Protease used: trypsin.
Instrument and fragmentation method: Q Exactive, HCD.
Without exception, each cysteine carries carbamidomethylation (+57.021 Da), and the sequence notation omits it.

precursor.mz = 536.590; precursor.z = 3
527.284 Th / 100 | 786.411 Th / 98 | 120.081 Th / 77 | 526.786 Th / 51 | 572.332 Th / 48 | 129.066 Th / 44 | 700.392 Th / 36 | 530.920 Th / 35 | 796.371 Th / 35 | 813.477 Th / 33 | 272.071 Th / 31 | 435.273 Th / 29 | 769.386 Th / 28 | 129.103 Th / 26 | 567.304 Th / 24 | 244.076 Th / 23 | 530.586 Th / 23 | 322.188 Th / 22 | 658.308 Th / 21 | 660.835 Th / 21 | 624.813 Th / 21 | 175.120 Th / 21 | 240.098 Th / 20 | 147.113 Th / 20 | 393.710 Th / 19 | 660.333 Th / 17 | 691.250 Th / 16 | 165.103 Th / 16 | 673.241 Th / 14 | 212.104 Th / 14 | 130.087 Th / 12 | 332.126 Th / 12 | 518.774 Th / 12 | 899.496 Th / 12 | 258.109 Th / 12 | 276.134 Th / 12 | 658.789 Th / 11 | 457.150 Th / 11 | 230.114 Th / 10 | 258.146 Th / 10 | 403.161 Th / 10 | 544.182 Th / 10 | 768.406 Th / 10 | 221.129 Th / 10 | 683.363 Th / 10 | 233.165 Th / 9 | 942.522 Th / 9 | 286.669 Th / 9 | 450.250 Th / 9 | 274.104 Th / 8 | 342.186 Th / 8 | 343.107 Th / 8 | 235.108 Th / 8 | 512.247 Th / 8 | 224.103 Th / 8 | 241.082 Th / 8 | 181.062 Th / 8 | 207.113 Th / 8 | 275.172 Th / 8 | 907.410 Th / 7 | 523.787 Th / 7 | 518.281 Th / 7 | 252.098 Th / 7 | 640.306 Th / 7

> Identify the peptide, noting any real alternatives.
QCADSFIPREEQK - 0.99

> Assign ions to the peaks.
Imm-F = 120.08, y1-H2O = 129.10, y1-NH3 = 130.09, y1 = 147.11, y2-NH3 = 258.15, b2-NH3 = 272.07, int ADS = 274.10, y2 = 275.17, b3-NH3 = 343.11, y6++ = 393.71, y7++ = 450.25, b4-H2O = 457.15, int PREE = 512.25, y8++ = 523.79, prec-H2O+++ = 530.59, prec-NH3+++ = 530.92, b5-H2O = 544.18, y9++ = 567.30, y10++ = 624.81, int PREEQ = 640.31, b11-NH3++ = 658.79, y11++ = 660.33, y11++ isotope = 660.84, b6-H2O = 691.25, y6-H2O = 768.41, y6-NH3 = 769.39, y6 = 786.41, y7 = 899.50
Another precursor seems to contribute: QEIQHLFR, charge 2, m/z 535.79; its peaks: y1 = 175.12, b2 = 258.11, y2 = 322.19, y3 = 435.27, y4 = 572.33, y5 = 700.39, y6 = 813.48, y7 = 942.52